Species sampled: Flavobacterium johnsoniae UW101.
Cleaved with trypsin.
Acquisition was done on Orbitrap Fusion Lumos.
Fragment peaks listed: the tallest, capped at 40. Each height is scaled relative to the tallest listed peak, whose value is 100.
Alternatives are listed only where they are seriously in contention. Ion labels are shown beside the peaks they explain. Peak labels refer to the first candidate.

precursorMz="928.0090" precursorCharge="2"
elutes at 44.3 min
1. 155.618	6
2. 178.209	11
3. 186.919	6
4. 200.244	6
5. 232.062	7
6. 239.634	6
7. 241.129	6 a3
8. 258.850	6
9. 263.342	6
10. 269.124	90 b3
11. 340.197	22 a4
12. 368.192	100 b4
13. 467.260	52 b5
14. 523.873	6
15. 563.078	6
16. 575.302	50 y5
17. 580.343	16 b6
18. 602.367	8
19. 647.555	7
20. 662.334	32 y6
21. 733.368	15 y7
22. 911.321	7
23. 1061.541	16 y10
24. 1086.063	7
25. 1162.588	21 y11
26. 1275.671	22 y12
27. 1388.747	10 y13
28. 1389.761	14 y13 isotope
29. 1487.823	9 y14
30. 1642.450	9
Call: (+26.02)-GGQVVLLTNTLASPTTEK 90%
PTMs: an acetaldehyde adduct on the N-terminus | Monoisotopic mass: 1854.0098 Da | Error: -3.4 ppm | Intensity explained: 82% | Backbone bonds with an ion: 9 of 17 | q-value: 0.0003 | Protein's organism: Flavobacterium johnsoniae | Order taken from the database: G1-Q3, N9-L11, P14-K18